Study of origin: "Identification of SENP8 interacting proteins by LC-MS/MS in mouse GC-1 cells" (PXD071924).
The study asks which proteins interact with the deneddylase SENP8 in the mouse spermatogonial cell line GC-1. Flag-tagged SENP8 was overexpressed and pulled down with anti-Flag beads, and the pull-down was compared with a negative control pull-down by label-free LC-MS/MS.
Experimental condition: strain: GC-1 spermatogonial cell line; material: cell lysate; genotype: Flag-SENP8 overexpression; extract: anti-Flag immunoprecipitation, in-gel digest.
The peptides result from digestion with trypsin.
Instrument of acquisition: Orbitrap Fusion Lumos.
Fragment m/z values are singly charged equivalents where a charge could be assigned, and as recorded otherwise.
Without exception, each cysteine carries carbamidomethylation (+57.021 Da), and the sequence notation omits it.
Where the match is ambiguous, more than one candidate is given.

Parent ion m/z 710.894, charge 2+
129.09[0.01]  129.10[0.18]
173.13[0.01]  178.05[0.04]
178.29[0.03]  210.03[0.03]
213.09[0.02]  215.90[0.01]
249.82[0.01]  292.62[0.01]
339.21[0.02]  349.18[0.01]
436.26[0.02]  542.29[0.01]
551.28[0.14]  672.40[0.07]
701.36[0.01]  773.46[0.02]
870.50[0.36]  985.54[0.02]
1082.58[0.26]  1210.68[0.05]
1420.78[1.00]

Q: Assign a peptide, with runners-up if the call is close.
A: (-17.03)-QVKPDPTPLLSSR
How sure: 0.99
Competing matches: none

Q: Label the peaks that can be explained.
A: PD internal 213.09; b(3) 339.21; y(3) 349.18; b(4) 436.26; b(5) 551.28; y(6) 672.40; y(7) 773.46; y(8) 870.50; y(9) 985.54; y(10) 1082.58; y(11) 1210.68; precursor 1420.78

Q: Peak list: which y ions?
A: y3, y6, y7, y8, y9, y10 and y11.

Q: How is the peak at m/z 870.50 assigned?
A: That's y(8) at m/z 870.50, in other words the last 8 residues (PTPLLSSR), charge 1+.

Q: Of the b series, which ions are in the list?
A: b3, b4 and b5.